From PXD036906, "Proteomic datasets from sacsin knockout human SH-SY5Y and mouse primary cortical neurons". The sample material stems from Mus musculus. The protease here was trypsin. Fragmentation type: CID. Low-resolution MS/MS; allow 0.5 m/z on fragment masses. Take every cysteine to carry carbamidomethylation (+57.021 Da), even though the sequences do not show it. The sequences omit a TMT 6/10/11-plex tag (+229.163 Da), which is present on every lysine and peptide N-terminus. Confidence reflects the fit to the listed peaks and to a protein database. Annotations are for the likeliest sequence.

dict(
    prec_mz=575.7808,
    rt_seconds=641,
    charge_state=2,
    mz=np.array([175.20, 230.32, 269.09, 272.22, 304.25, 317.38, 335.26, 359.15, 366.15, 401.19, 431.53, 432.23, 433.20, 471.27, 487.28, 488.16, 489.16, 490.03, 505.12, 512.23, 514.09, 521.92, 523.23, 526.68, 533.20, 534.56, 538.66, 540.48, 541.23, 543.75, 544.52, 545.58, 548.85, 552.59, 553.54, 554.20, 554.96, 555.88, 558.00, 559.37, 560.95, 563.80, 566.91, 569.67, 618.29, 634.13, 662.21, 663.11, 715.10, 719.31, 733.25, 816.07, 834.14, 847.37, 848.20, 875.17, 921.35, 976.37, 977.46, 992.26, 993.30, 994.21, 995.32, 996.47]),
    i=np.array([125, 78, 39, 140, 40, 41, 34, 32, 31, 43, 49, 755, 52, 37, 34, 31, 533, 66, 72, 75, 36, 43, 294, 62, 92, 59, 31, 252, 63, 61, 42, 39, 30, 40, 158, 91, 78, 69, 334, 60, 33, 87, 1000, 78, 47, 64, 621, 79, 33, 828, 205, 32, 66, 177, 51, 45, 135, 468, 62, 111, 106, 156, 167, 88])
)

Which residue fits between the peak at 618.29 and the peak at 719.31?
The interval measures 101.02 and matches threonine (T), residue mass 101.05.

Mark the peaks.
[(175.20, "y1"), (489.16, "y4"), (618.29, "y5"), (719.31, "y6"), (432.23, "b2"), (533.20, "b3"), (662.21, "b4"), (733.25, "b5"), (847.37, "b6"), (976.37, "b7"), (401.19, "y3-NH3"), (471.27, "y4-H2O"), (505.12, "a3"), (566.91, "prec-H2O(2+)"), (433.20, "b2 M+1"), (490.03, "y4 M+1"), (663.11, "b4 M+1"), (848.20, "b6 M+1"), (977.46, "b7 M+1")]

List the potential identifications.
SDTEANER, probability 99%

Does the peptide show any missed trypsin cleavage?
Missed sites: 0.